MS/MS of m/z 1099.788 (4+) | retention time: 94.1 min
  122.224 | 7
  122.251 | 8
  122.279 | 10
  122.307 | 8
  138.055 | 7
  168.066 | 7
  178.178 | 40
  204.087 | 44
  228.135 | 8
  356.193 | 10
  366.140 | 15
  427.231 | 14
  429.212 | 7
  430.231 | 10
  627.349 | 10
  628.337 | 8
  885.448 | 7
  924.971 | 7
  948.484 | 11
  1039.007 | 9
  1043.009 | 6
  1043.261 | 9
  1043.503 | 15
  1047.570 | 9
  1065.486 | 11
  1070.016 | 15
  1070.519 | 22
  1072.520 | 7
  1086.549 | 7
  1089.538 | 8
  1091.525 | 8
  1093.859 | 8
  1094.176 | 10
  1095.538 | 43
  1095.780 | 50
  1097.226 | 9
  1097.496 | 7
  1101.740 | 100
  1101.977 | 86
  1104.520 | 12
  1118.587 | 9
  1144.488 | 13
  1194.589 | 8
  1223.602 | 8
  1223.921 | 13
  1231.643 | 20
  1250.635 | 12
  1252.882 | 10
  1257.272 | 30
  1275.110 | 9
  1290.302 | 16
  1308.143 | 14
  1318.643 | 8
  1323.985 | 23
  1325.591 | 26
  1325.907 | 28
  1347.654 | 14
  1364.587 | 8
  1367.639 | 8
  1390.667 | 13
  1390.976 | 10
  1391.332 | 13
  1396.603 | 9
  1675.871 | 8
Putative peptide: LNQATVTSNRPGLFYGQ(+0.98)C(+57.02)SEIC(+57.02)GSNHSFMPIVLEMVPLK, outside chance / LNQATVTSN(+0.98)RPGLFYGQC(+57.02)SEIC(+57.02)GSNHSFMPIVLEMVPLK, outside chance
Measured neutral mass: 4395.123 Da
Fragment matches, assuming the first: b(2) = 228.14, b(3) = 356.19, b(4) = 427.23, b(6) = 627.35, b(17)(2+) = 924.97, y(37)(4+) = 1043.01, y(37)(4+)+i = 1043.26, y(19)(2+) = 1086.55, parent-NH3(4+) = 1095.54, parent-NH3(4+)+i = 1095.78, y(29)(3+) = 1104.52, y(21)(2+) = 1194.59, y(32)(3+) = 1223.60, y(33)(3+) = 1257.27, y(34)(3+) = 1290.30, y(35)(3+) = 1323.99, y(36)(3+) = 1347.65, y(24)(2+) = 1367.64

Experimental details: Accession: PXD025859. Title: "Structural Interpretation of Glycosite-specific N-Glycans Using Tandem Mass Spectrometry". The proteins were cleaved with trypsin. The fragmentation method was HCD, and the measurements were made on Orbitrap Fusion Lumos.